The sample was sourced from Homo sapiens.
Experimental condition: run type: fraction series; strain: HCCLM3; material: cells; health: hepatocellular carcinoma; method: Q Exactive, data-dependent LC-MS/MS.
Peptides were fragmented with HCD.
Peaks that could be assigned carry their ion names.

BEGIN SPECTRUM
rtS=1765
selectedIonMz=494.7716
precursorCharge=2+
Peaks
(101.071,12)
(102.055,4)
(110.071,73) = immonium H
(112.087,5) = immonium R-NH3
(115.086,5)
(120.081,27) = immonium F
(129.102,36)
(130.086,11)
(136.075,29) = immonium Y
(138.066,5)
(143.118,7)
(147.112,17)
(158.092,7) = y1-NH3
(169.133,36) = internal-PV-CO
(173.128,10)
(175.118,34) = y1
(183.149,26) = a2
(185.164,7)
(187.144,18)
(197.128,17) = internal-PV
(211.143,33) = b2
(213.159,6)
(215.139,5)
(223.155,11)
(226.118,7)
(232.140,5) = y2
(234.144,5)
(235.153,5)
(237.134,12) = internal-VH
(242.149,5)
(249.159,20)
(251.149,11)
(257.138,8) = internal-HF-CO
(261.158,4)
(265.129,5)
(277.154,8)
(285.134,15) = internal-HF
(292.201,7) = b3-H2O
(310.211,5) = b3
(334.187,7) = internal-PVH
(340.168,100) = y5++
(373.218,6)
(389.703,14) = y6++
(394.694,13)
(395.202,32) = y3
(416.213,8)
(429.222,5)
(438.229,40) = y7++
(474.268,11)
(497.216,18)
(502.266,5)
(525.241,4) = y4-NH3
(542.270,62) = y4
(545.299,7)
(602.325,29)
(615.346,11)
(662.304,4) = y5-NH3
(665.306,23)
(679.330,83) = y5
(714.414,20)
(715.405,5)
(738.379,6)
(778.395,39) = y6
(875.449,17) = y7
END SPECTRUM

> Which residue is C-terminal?
R = arginine.

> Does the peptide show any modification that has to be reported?
No reportable modification.

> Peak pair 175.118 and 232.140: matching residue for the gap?
Subtraction gives 57.022, which matches the residue mass of glycine (G) (57.021).

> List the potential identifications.
- LPVHFYGR [99%]

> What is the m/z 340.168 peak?
What appears at m/z 340.168 is y5++, namely the last 5 residues (HFYGR), charge 2+.

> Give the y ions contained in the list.
y1, y2, y3, y4, y5, y6 and y7.

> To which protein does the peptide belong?
Glycogen phosphorylase, brain form (PYGB, P11216), residues 199 to 206.